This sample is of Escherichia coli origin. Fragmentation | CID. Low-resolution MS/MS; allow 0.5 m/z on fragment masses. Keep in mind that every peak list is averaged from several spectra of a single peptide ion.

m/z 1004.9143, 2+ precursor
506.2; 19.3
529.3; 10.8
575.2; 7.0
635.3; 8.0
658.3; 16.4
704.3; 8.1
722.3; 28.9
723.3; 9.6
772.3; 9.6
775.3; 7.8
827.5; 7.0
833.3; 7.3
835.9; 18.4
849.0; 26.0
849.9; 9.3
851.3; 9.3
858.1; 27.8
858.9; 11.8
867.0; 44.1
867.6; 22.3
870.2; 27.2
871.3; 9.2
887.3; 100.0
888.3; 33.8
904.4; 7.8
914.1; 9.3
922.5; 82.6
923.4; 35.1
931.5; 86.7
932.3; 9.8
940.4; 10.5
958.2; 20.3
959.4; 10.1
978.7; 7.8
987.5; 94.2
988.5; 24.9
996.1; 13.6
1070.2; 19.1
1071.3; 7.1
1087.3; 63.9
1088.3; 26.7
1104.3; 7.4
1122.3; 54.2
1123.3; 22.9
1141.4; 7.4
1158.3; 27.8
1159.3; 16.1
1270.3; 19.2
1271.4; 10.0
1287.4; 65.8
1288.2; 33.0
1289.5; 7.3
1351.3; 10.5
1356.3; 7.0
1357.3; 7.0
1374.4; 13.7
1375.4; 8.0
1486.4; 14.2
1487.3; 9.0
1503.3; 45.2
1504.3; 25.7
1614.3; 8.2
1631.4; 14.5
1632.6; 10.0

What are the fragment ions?
y4 (506.2), b4 (529.3), y5 (635.3), b5 (658.3), y6-H2O (704.3), y6 (722.3), y6 isotope (723.3), b6 (772.3), y7-H2O (833.3), y7 (851.3), b15 2+ (867.0), b7-NH3 (870.2), b7-NH3 isotope (871.3), b7 (887.3), b7 isotope (888.3), y8-H2O (904.4), y8 (922.5), y8 isotope (923.4), b16 2+ (931.5), b8-H2O (940.4), b8 (958.2), precursor-H2O 2+ (996.1), b9-NH3 (1070.2), b9-NH3 isotope (1071.3), b9 (1087.3), b9 isotope (1088.3), y10-H2O (1104.3), y10 (1122.3), y10 isotope (1123.3), b10-NH3 (1141.4), b10 (1158.3), b10 isotope (1159.3), b11-NH3 (1270.3), b11-NH3 isotope (1271.4), b11 (1287.4), y12 (1351.3), b12-H2O (1356.3), b12-NH3 (1357.3), b12 (1374.4), b12 isotope (1375.4), b13-NH3 (1486.4), b13-NH3 isotope (1487.3), b13 (1503.3), b13 isotope (1504.3), b14 (1631.4), b14 isotope (1632.6)

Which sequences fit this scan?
{"NREEENDAEAESEKTEE": "99%"}

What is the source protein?
Sec-independent protein translocase protein TatC (tatC, P69423), residues 242 to 258.

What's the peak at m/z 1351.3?
Ion y12 is the peak at m/z 1351.3: the last 12 residues (NDAEAESEKTEE), charge 1+.

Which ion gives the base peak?
m/z 887.3 corresponds to b7, i.e. the first 7 residues (NREEEND), charge 1+.

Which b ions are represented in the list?
b4, b5, b6, b7, b8, b9, b10, b11, b12, b13, b14, b15 and b16.